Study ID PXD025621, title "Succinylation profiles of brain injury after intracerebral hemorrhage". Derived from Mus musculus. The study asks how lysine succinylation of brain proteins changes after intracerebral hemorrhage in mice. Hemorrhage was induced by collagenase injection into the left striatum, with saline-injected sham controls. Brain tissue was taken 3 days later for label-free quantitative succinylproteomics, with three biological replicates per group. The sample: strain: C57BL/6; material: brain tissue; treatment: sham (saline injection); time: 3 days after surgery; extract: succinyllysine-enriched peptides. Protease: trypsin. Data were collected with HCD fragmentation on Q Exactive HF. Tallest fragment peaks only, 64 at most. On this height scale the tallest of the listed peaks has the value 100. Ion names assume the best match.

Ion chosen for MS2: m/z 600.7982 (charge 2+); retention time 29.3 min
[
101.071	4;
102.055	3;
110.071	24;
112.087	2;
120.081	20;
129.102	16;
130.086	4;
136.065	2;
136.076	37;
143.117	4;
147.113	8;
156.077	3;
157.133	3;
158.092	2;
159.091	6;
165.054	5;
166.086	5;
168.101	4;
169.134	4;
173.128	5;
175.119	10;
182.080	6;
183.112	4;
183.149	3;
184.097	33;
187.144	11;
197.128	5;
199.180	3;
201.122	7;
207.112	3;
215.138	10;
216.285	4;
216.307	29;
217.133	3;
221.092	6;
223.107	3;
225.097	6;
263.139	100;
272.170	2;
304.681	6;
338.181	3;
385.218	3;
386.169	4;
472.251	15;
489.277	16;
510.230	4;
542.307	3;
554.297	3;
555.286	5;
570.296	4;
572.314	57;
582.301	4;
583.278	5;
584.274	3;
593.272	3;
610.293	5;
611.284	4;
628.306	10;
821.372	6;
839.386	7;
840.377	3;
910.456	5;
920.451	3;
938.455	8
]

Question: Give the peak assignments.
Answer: 166.086: y1+ +F, 263.139: y2+ +P, 225.097: b2+ +HS, 338.181: b3+ +I, 510.230: b5+ +GD, 611.284: b6+ +T, 839.386: b7+ +K[Succinyl], 938.455: b8+ +V, 593.272: b6-H2O+, 821.372: b7-H2O+, 920.451: b8-H2O+, 583.278: a6+, 910.456: a8+, 110.071: imm. H, 120.081: imm. F

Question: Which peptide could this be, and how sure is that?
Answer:
* HSIGDTK[Succinyl]VPF - probable, 90%

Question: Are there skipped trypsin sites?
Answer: Count: 0.

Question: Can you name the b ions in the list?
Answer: b2, b3, b5, b6, b7 and b8.

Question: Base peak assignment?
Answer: Ion y2+ is the peak at m/z 263.139: the last 2 residues (PF), charge 1+.

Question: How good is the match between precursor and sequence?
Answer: With a calculated m/z of 600.7984, the error comes to -0.3 ppm.